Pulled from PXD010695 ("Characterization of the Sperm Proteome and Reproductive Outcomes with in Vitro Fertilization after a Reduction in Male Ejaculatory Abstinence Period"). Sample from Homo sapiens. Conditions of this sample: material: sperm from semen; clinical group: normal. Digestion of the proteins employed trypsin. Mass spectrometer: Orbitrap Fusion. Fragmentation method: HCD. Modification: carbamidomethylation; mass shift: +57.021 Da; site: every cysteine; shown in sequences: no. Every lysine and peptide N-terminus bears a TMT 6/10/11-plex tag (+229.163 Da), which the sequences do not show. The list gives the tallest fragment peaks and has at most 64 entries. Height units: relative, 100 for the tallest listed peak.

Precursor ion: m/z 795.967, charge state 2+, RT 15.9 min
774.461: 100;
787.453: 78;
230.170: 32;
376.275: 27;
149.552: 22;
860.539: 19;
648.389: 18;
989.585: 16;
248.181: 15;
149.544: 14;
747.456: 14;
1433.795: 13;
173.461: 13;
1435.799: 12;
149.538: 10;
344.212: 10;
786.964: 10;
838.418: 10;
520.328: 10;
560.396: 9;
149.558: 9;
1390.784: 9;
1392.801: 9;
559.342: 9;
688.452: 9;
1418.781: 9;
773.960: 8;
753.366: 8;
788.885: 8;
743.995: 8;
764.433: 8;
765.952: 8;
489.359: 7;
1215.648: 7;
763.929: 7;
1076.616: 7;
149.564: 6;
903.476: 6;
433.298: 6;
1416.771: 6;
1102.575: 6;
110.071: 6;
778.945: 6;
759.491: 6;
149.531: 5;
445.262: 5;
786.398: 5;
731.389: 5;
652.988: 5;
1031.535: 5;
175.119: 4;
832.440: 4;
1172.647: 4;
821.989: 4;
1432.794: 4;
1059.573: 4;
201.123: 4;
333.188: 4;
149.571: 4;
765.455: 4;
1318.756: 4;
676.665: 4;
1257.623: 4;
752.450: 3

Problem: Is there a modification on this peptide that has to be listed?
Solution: Yes. Mods: citrullination on R3.

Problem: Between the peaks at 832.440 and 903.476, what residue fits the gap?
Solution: Difference 71.036, in line with alanine (A) (residue mass 71.037).

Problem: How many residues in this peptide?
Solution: Peptide length = 10 residues.

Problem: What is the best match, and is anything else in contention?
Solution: NTR(+0.98)ETAQAIK
ID confidence: 0.90
Could also be: none

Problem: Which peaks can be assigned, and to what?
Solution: 376.275 (y1), 489.359 (y2), 560.396 (y3), 688.452 (y4), 759.491 (y5), 860.539 (y6), 989.585 (y7), 344.212 (b1), 445.262 (b2), 731.389 (b4), 832.440 (b5), 903.476 (b6), 1031.535 (b7), 1102.575 (b8), 1215.648 (b9), 786.964 (parent-H2O^2), 787.453 (parent-NH3^2), 230.170 (cleaved tag)